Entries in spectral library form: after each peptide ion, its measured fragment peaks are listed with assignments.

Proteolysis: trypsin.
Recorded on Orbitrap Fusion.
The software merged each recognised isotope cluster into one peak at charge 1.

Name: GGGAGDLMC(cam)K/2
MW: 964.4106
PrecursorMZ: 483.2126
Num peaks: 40
101.07 128
102.05 145
110.07 72
115.05 125 b2+
120.08 107
127.05 85
129.07 279
129.10 999 y1-H2O+
130.09 719 y1-NH3+
136.08 116
141.07 142
143.12 72
147.11 922 y1+
169.06 335
172.07 233 b3+
175.12 120
186.09 319 internal GGA
195.08 167
213.09 70
215.11 126
220.42 240
226.12 76
241.08 72
244.13 148
258.09 69
258.23 60
260.20 388
284.09 58
301.11 89 internal GAGD
307.14 173 y2+
348.24 112
386.19 74
438.18 76 y3+
536.31 143
576.28 84
705.31 108 y6-H2O+
706.33 87
723.31 148 y6+
779.43 319
818.40 75
Reliability: secure